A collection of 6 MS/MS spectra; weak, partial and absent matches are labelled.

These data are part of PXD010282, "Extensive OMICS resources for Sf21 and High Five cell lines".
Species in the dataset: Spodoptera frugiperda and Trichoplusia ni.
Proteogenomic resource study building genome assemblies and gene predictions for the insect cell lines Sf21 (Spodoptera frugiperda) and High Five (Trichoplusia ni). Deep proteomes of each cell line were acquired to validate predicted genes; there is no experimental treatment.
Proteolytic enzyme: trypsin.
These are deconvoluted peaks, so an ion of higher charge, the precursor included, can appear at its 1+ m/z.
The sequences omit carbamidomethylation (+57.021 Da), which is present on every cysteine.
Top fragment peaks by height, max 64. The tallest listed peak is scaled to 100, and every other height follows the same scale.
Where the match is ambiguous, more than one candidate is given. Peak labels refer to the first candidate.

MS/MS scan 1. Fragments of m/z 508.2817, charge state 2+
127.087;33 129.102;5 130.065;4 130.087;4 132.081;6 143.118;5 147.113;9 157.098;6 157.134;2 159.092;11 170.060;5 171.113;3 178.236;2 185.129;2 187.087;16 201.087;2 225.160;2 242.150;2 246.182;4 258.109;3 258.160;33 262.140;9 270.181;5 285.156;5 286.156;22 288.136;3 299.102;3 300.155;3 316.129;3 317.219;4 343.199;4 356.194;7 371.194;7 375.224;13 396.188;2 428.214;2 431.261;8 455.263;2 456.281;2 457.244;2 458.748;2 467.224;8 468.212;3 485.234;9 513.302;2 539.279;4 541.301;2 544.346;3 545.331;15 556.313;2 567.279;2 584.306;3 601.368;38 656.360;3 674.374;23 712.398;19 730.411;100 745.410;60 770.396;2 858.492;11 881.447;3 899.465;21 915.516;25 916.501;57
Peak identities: 147.113 is y1+, 246.182 is y2+, 317.219 is y3+, 431.261 is y4+, 544.346 is y5+, 601.368 is y6+, 730.411 is y7+, 458.748 is y8++, 286.156 is b2+, 129.102 is y1-H2O+, 130.087 is y1-NH3+, 712.398 is y7-H2O+, 899.465 is y8-NH3+, 258.160 is a2+, 143.118 is int(GL-CO), 171.113 is int(GL), 285.156 is int(GLN), 288.136 is int(WE-CO), 300.155 is int(EGL), 316.129 is int(WE), 356.194 is int(GLNA), 159.092 is imm W
Match: VWEGLNAVK (0.99)
Modified residues: none | Precursor mass error: -1.0 ppm | Cleavages seen: 8 of 8 | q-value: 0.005 | Precursor neutral mass: 1014.549 Da | Specificity: one end was not made by the enzyme

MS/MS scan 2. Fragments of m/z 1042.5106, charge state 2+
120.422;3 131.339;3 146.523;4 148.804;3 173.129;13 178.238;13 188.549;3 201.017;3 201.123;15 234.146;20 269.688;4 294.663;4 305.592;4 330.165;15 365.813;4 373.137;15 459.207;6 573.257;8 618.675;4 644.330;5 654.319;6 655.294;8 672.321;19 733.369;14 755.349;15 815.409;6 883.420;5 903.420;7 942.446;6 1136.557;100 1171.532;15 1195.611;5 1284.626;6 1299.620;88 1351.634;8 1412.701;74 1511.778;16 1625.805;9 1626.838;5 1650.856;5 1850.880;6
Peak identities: 234.146 is y2+, 755.349 is y7+, 883.420 is y8+, 1136.557 is y11+, 1299.620 is y12+, 1412.701 is y13+, 1511.778 is y14+, 1625.805 is y15+, 942.446 is y17++, 201.123 is b2+, 330.165 is b3+, 459.207 is b4+, 573.257 is b5+, 672.321 is b6+, 1850.880 is b17+, 654.319 is b6-H2O+, 655.294 is b6-NH3+, 173.129 is a2+, 644.330 is a6+, 373.137 is int(EEN)
Match: SIEENVIYPGVQPTTAESK and a sodium ion in place of a proton (+21.982 Da), position not fixed by the fragments (0.90)
Organism: Trichoplusia ni | Precursor neutral mass: 2083.007 Da

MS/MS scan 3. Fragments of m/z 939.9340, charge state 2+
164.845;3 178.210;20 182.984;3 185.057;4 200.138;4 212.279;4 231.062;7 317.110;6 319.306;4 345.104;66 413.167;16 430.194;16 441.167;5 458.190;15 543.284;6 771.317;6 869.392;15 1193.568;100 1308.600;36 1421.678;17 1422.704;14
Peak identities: 869.392 is y7+, 1193.568 is y10+, 1308.600 is y11+, 1421.678 is y12+, 231.062 is b2+, 345.104 is b3+, 458.190 is b4+, 441.167 is b4-NH3+, 317.110 is a3+, 430.194 is a4+
Match: N(+0.98)DNILDPNLTDDDIYK (0.85)
Modified residues: deamidation on N1 | Precursor mass error: +0.2 ppm | Cleavages seen: 6 of 15 | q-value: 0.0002 | Organism: Trichoplusia ni | Precursor neutral mass: 1877.853 Da

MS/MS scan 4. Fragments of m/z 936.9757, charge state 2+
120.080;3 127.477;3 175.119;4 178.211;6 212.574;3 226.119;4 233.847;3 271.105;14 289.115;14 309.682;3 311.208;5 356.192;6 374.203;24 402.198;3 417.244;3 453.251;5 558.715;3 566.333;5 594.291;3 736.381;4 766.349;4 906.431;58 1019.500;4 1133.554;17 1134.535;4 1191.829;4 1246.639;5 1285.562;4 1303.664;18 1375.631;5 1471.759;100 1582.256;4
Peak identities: 175.119 is y1+, 417.244 is y3+, 906.431 is y7+, 1133.554 is y9+, 1246.639 is y10+, 1303.664 is y11+, 1471.759 is y13+, 736.381 is y13++, 289.115 is b4+, 402.198 is b5+, 271.105 is b4-H2O+, 374.203 is a5+, 226.119 is int(PAG), 356.192 is int(AGIN), 566.333 is int(PAGINI)
Match: SGSGIPAGINIPNYDEIR (0.99)
Modified residues: none | Precursor mass error: -0.5 ppm | Cleavages seen: 8 of 17 | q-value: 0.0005 | Precursor neutral mass: 1871.937 Da | Specificity: one end was not made by the enzyme

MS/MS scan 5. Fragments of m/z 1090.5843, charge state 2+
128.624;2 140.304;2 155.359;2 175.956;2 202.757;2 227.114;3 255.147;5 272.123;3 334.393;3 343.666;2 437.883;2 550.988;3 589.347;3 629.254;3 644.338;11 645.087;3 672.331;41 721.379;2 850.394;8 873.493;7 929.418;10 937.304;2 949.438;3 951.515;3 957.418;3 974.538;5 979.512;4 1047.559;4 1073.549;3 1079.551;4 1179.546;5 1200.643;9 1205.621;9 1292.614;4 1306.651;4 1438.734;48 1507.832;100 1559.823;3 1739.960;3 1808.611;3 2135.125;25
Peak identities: 873.493 is y9+, 974.538 is y10+, 1200.643 is y12+, 1507.832 is y15+, 672.331 is b6+, 979.512 is b9+, 1205.621 is b11+, 1306.651 is b12+, 255.147 is y2-NH3+, 227.114 is b2-NH3+, 644.338 is a6+
Match: SRAEVEPPLPETPPAPAPAPR picked at isotope +1 (0.60)
Precursor neutral mass: 2179.154 Da (M+1 peak)

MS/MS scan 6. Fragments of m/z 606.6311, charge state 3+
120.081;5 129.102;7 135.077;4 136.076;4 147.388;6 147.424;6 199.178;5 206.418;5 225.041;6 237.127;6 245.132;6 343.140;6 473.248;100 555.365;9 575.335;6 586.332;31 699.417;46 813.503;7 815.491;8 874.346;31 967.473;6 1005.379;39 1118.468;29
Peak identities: 473.248 is y4+, 237.127 is y4++, 586.332 is y5+, 699.417 is y6+, 874.346 is b8+, 1005.379 is b9+, 1118.468 is b10+, 245.132 is int(ML)
Match: DDKPSSDEMLLLPNSR picked at isotope +1 (0.90)
Modified residues: none | Cleavages seen: 5 of 15 | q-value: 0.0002 | Precursor neutral mass: 1816.871 Da (M+1 peak)